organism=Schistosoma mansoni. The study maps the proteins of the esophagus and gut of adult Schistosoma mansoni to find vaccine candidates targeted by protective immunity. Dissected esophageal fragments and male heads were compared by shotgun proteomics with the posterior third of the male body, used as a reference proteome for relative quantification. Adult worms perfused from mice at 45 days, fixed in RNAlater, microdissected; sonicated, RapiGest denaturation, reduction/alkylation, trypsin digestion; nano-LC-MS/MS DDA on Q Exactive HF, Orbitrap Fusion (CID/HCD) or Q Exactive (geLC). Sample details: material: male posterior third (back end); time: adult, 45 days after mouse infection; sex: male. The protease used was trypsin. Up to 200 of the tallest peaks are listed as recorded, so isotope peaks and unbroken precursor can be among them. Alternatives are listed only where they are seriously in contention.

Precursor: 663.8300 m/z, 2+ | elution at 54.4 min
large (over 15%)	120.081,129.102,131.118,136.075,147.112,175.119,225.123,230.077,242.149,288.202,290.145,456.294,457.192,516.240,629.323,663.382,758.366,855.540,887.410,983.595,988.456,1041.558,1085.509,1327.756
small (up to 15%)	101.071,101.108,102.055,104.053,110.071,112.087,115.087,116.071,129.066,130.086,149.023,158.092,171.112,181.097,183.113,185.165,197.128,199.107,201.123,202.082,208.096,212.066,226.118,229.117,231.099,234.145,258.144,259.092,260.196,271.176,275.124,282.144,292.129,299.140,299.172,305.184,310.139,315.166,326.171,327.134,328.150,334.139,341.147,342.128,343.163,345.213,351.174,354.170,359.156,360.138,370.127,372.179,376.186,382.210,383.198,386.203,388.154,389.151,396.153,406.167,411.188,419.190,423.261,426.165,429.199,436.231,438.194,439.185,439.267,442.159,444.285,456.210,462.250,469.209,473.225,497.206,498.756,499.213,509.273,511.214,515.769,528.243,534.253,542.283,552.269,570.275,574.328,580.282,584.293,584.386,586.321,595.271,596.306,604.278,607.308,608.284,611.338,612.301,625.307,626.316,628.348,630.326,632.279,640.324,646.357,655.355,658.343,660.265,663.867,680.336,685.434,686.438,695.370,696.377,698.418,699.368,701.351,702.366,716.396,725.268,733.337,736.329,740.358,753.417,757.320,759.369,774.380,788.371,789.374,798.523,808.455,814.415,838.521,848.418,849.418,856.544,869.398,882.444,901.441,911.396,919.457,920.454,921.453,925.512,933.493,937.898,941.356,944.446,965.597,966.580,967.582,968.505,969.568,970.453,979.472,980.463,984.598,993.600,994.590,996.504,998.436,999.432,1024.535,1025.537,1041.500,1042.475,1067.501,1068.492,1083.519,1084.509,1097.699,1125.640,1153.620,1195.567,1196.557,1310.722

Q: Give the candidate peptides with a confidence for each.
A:
  LQPTEEIPEDR (very high)

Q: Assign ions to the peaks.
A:
y1: 175.119
y2: 290.145
y3: 419.190
y4: 516.240
y5: 629.323
y5^2+: 315.166
y6: 758.366
y7: 887.410
y8: 988.456
y9: 1085.509
b2: 242.149
y1-17: 158.092
y4-17: 499.213
y5-17: 612.301
y6-18: 740.358
y7-18: 869.398
y8-18: 970.453
y9-18: 1067.501
y9-17: 1068.492
y9-18^2+: 534.253
y10-18: 1195.567
b2-17: 225.123
b5-17: 552.269
int. PTE-18: 310.139
int. PTE: 328.150
int. PED: 342.128
int. TEE: 360.138
int. QPTE: 456.210
int. PTEE: 457.192
int. TEEI: 473.225
int. PTEEI: 570.275
immonium Q: 101.071
immonium E: 102.055
immonium R-17: 112.087
y5 13C: 630.326
y6 13C: 759.369

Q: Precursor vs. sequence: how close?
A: Error -0.6 ppm vs. calculated m/z 663.8304.

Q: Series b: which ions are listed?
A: b2.